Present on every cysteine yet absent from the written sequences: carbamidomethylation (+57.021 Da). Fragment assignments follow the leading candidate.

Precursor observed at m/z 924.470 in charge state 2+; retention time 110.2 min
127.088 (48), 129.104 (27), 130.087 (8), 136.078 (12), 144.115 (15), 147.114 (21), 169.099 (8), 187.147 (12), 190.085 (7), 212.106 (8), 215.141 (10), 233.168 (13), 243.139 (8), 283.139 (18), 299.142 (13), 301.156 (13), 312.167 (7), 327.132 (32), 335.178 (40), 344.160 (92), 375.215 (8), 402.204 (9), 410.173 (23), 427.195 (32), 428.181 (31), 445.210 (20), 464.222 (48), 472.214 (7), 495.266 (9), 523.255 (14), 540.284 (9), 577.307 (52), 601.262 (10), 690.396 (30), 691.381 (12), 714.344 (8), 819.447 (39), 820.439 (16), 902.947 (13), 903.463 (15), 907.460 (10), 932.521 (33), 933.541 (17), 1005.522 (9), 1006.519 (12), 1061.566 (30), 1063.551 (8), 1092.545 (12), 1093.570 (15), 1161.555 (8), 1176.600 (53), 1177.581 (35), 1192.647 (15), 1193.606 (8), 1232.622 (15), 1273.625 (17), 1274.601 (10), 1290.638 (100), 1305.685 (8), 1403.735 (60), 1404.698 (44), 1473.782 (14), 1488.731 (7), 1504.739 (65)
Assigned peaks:
y1+ +K	147.114
y3+ +GM	335.178
y4+ +E	464.222
y5+ +I	577.307
y6+ +I	690.396
y8+ +LE	932.521
y9+ +E	1061.566
y10+ +D	1176.600
y11+ +N	1290.638
y12+ +L	1403.735
b3+ +DGK[Carbamyl]	344.160
b4+ +T	445.210
y1-H2O+	129.104
y1-NH3+	130.087
b3-NH3+	327.132
b4-H2O+	427.195
b4-NH3+	428.181
b5-H2O+	540.284
TL-CO internal	187.147
TL internal	215.141
EL internal	243.139
Candidate sequences:
1. DGK[Carbamyl]TLNDELEIIEGMK | 90%
Modified residues: carbamylation on K3; Chemical formula: C77H130N20O30S; Intensity explained: 53%; Backbone bonds with an ion: 11 of 15; From protein: 60 kDa heat shock protein, mitochondrial (HSPD1, P10809); Residues: 203-218; Observed mass: 1846.925 Da; Order not fixed by the main ion series: D1-K3, L9-E10, G14-M15

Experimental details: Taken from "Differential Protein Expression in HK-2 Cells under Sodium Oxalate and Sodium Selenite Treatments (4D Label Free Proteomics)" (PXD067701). Sample source (organism): Homo sapiens. Sample conditions: strain: HK-2; material: cells. Proteins were subjected to digestion with trypsin. Which instrument and fragmentation? Q Exactive and HCD.